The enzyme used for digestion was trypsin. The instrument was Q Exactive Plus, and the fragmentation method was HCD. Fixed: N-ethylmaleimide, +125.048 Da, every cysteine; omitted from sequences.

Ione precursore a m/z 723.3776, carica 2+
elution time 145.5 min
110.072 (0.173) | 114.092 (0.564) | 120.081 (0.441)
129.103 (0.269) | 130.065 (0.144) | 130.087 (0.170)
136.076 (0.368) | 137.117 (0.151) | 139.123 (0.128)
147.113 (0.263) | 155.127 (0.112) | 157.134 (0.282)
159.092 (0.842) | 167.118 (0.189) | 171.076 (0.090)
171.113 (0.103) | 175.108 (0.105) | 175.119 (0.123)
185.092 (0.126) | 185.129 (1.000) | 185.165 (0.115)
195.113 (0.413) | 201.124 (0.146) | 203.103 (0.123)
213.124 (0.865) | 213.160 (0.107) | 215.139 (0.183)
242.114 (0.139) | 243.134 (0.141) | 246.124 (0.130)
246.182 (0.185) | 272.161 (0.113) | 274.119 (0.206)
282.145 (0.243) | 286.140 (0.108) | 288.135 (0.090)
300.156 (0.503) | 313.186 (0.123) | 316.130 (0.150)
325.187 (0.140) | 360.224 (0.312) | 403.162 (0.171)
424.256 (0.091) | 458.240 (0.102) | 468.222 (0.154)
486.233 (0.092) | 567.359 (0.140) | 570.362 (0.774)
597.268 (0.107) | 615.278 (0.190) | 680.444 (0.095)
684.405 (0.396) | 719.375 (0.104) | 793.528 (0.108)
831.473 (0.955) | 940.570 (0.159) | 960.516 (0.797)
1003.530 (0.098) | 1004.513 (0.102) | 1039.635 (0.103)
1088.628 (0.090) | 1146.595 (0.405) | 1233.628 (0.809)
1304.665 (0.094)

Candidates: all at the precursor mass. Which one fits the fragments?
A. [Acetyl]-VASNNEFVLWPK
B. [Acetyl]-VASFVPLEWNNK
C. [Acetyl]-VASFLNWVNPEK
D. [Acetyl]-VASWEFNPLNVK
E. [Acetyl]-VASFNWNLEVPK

[Acetyl]-VASWEFNPLNVK, choice D. The counts of b and y ions that match are 6 for A, 6 for B, 6 for C, 14 for D and 6 for E.

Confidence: highly likely
Assignments:
a2	185.129
y7	831.473
b2	213.124
Imm-W	159.092
y10	1233.628
y8	960.516
y5	570.362
a1	114.092
b3	300.156
Imm-F	120.081
b2-H2O	195.113
y9	1146.595
y6	684.405
y3	360.224
y1-H2O	129.103
y1	147.113
b3-H2O	282.145
internal SW	274.119
b5	615.278
y2	246.182
internal SWE	403.162
y1-NH3	130.087
b4-H2O	468.222
internal WE	316.130
internal NPL	325.187
internal SW-CO	246.124
a3	272.161
b5-H2O	597.268
a4	458.240
y11	1304.665
b4	486.233
internal PLNV	424.256
internal WE-CO	288.135